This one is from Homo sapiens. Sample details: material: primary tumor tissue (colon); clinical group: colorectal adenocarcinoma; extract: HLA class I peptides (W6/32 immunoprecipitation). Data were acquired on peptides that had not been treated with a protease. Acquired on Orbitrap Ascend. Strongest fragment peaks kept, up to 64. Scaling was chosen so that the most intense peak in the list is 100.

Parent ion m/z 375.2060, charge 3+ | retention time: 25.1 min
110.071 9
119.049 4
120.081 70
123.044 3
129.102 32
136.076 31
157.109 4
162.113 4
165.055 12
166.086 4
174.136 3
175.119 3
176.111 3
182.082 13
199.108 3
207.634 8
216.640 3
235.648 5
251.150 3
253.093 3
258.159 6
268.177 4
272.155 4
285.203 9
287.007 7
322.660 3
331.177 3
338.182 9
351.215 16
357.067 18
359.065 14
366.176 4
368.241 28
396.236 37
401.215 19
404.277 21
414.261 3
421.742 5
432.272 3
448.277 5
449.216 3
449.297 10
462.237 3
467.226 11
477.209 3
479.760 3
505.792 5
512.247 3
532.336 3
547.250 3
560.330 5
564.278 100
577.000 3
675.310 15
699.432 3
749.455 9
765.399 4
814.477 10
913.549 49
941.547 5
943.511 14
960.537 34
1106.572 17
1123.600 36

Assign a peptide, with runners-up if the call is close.
1) RKFQPERY - 0.99

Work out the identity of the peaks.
{"182.08": "y_1 +Y", "338.18": "y_2 +R", "467.23": "y_3 +E", "564.28": "y_4 +P", "285.20": "b_2 +RK", "432.27": "b_3 +F", "216.64": "b_3^2", "560.33": "b_4 +Q", "449.22": "y_3-H2O", "547.25": "y_4-NH3", "675.31": "y_5-NH3", "268.18": "b_2-NH3", "414.26": "b_3-H2O", "207.63": "b_3-H2O^2", "272.16": "b_4-NH3^2", "404.28": "a_3", "532.34": "a_4", "1123.60": "precursor", "120.08": "imm. F", "136.08": "imm. Y"}

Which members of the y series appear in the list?
y1, y2, y3 and y4.

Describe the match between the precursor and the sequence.
The computed m/z is 375.2051; the error is therefore +2.4 ppm.

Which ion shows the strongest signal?
The peak at m/z 564.278 is the ion y_4, which here means the last 4 residues (PERY), charge 1+.

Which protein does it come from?
Lysine-specific demethylase 4A (KDM4A, O75164), residues 322 to 329.